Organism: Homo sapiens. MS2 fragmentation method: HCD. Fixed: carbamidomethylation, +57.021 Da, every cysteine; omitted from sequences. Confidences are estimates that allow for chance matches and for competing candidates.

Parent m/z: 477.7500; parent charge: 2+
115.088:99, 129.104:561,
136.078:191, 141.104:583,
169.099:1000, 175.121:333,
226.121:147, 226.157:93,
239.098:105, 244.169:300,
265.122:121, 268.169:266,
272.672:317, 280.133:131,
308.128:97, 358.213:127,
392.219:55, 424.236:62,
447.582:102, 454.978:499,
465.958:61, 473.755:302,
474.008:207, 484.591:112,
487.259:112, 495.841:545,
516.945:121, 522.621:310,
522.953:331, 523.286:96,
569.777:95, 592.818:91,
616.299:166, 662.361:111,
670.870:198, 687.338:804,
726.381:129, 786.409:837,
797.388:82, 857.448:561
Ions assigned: {"b2": 169.10, "y7": 786.41, "y6": 687.34, "a2": 141.10, "y8": 857.45, "y1-H2O": 129.10, "y2": 244.17, "b3": 268.17, "y5": 616.30, "y3": 358.21, "y4": 487.26, "y2-H2O": 226.16}
ID: PAVAEENPK
Match probability: 99%
Close rivals: none found
Modified residues: none
Error: +3.8 ppm
Explained intensity: 52%
Source protein: Insulin-like growth factor-binding protein 6 (IGFBP6, P24592)
Protein's organism: Homo sapiens
Precursor neutral mass: 953.485 Da
Residues whose order the peaks leave open: P8-K9